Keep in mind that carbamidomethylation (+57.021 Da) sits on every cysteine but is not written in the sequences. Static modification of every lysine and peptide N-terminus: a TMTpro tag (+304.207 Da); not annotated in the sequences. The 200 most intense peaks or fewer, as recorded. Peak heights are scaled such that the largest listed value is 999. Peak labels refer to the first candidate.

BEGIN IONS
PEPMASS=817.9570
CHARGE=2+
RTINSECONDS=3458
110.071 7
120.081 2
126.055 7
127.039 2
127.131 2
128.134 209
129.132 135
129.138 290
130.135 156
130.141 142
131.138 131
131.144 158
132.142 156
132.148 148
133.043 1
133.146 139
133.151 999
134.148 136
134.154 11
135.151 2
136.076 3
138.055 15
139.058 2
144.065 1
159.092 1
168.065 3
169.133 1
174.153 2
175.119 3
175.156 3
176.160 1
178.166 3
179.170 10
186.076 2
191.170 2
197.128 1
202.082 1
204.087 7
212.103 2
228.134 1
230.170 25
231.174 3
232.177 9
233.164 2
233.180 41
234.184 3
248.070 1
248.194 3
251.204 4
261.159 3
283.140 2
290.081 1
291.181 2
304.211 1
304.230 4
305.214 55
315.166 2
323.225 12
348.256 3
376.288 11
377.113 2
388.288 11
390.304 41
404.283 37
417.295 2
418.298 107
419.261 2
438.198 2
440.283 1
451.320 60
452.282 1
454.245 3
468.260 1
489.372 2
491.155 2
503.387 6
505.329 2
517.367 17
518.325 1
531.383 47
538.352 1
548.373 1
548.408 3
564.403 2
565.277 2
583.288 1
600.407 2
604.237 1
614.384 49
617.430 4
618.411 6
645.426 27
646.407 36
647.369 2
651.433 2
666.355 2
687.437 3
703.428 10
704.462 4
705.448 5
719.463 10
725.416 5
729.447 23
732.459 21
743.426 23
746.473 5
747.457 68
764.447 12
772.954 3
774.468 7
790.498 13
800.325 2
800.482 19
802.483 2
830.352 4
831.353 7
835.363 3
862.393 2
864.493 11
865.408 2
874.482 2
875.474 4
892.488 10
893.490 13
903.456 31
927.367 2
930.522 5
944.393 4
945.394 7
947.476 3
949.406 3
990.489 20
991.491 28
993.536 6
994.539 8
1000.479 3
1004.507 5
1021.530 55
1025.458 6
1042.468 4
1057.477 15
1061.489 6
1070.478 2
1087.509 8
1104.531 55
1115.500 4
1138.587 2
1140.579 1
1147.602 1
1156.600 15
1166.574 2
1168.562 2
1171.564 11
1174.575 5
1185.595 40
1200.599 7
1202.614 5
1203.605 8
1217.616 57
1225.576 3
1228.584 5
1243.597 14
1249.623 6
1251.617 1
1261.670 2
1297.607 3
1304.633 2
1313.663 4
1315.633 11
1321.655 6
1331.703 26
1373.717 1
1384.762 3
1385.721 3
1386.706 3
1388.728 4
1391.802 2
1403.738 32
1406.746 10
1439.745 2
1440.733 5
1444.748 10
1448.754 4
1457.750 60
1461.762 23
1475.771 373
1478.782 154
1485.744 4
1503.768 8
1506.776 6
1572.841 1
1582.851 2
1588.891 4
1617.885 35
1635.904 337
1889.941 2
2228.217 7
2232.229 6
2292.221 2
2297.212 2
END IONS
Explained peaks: 127.131: reporter ion | 128.134: reporter ion | 129.132: reporter ion | 129.138: reporter ion | 130.135: reporter ion | 130.141: reporter ion | 131.138: reporter ion | 131.144: reporter ion | 132.142: reporter ion | 132.148: reporter ion | 133.043: immonium C(cam) | 133.146: reporter ion | 133.151: reporter ion | 134.148: reporter ion | 134.154: reporter ion | 135.151: reporter ion | 136.076: immonium Y | 305.214: intact tag | 315.166: internal LNS | 377.113: internal SCE | 390.304: a1 | 418.298: b1 | 451.320: y1 | 491.155: internal NSCE | 503.387: a2 | 531.383: b2 | 614.384: y2 | 617.430: a3 | 645.426: b3 | 704.462: a4 | 725.416: y3-H2O | 732.459: b4 | 743.426: y3 | 864.493: a5 | 874.482: b5-H2O | 892.488: b5 | 903.456: y4 | 990.489: y5 | 993.536: a6 | 1004.507: b6-NH3 | 1021.530: b6 | 1087.509: y6-NH3 | 1104.531: y6 | 1166.574: b7-H2O | 1200.599: y7-NH3 | 1217.616: y7
Ranked matches: {"LLNSCEYK": "99%"}
Modifications: only the fixed ones | Formula: C60[13C]14H121N13[15N]4O21S | Calculated monoisotopic mass: 1633.8995 Da | Bonds covered: 7 of 7 | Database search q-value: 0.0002 | Order not fixed by the main ion series: none

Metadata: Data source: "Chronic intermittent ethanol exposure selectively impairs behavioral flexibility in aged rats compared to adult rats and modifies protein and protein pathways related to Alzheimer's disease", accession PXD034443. The biological material was derived from Rattus norvegicus. Conditions of this sample: material: hippocampus; time: aged (70 weeks old at start); tmt mix: ethanol gavage and water gavage rats; fraction: 11. The enzyme used for digestion was trypsin. Recorded on Q Exactive HF.